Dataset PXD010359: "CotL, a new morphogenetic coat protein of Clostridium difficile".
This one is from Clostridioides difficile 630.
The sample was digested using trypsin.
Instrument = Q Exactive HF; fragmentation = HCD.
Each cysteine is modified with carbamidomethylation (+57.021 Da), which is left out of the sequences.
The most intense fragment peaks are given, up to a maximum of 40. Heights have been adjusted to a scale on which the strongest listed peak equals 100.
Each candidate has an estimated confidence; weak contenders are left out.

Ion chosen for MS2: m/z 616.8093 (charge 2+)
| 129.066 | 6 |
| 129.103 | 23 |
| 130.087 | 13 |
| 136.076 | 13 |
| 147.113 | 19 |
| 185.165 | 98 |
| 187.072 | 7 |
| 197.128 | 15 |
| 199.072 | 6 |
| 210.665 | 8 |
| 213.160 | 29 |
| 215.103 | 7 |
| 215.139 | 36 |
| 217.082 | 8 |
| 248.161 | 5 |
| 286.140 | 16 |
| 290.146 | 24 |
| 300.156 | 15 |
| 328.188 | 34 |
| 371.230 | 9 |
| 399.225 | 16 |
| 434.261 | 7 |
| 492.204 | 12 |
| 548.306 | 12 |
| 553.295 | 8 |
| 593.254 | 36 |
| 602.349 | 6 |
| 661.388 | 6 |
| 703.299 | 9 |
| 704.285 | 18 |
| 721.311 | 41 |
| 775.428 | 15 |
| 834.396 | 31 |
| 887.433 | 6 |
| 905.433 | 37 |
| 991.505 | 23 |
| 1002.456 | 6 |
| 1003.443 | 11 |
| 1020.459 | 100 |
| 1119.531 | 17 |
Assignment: IVDALQTSDRD - almost certain
Explained intensity: 71%; Cleavages seen: 8 of 10; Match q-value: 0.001; Taxon: Clostridioides difficile; Neutral mass: 1231.604 Da
Ions assigned:
mz,ion
290.146,y2
492.204,y4
593.254,y5
721.311,y6
834.396,y7
905.433,y8
1020.459,y9
1119.531,y10
213.160,b2
328.188,b3
399.225,b4
703.299,y6-H2O
704.285,y6-NH3
1002.456,y9-H2O
1003.443,y9-NH3
185.165,a2
371.230,a4
187.072,int(DA)
215.103,int(VD)
286.140,int(VDA)
300.156,int(DAL)